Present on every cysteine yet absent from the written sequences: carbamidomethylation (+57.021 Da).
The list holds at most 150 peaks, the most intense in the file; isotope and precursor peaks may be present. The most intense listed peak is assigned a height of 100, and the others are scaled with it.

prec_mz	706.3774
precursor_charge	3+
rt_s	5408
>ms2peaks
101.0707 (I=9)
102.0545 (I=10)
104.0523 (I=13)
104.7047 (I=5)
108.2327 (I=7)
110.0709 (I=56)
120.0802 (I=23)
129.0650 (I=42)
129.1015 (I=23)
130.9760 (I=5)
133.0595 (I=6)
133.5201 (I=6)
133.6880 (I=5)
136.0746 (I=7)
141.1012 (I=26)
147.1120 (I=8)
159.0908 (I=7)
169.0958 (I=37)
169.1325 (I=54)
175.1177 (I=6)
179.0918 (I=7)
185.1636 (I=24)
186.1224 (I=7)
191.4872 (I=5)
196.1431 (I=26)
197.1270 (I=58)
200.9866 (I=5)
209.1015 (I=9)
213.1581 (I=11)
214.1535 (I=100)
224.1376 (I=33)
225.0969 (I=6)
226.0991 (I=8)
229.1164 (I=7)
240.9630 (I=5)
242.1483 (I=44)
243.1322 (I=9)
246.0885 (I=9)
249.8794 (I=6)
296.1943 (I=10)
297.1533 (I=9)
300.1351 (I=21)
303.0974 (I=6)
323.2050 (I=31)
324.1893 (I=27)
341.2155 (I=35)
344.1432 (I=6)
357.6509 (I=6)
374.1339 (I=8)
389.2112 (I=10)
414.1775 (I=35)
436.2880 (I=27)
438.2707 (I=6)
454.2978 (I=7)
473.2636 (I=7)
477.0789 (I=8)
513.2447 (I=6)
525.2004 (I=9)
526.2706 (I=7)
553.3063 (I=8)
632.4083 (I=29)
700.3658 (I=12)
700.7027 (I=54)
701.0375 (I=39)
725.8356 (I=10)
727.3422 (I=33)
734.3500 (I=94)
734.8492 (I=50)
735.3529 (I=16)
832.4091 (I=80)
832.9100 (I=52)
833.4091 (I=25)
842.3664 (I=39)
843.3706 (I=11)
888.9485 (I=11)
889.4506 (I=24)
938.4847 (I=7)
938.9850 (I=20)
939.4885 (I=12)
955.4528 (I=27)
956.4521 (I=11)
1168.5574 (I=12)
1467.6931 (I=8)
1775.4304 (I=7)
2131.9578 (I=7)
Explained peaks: 147.1120 -> y1+ | 389.2112 -> y4+ | 526.2706 -> y5+ | 727.3422 -> y8+ | 842.3664 -> y9+ | 955.4528 -> y10+ | 1168.5574 -> y12+ | 1467.6931 -> y15+ | 734.3500 -> y15++ | 832.4091 -> y17++ | 888.9485 -> y18++ | 938.4847 -> y19++ | 242.1483 -> b2+ | 341.2155 -> b3+ | 454.2978 -> b4+ | 129.1015 -> y1-H2O+ | 725.8356 -> y15-NH3++ | 224.1376 -> b2-H2O+ | 323.2050 -> b3-H2O+ | 324.1893 -> b3-NH3+ | 436.2880 -> b4-H2O+ | 632.4083 -> b6-H2O+ | 101.0707 -> a1+ | 214.1535 -> a2+ | 700.3658 -> parent-H2O+++ | 700.7027 -> parent-NH3+++ | 129.0650 -> int AG | 141.1012 -> int PA-CO | 169.0958 -> int PA | 169.1325 -> int PV-CO | 185.1636 -> int IV-CO | 197.1270 -> int PV | 209.1015 -> int HA | 213.1581 -> int IV | 225.0969 -> int SH | 229.1164 -> int IN[+0.9840] | 246.0885 -> int MN | 300.1351 -> int PAM | 414.1775 -> int PAMN | 513.2447 -> int PAMNV | 104.0523 -> imm. M | 110.0709 -> imm. H | 701.0375 -> parent-NH3+++ iso1 | 734.8492 -> y15++ iso1 | 735.3529 -> y15++ iso2 | 832.9100 -> y17++ iso1 | 833.4091 -> y17++ iso2 | 843.3706 -> y9+ iso1 | 956.4521 -> y10+ iso1
Suggested sequence: QIVLPVPAMNVIN[+0.9840]GGSHAGNK [confident, 99%]
Mods: deamidation on N13
Theoretical neutral mass: 2116.1099 Da
Mass error: +0.2 ppm
Cleavages seen: 11 of 20
Observed mass: 2116.110 Da

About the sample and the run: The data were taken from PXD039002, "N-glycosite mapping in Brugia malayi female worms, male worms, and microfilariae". The sample analysed here came from Brugia malayi. Sample conditions: material: whole worms; time: adult female; treatment: PNGase F deglycosylation in 18O water; extract: total tryptic peptides (no enrichment). Digestion of the proteins employed trypsin. MS/MS on Q Exactive, fragmentation by HCD.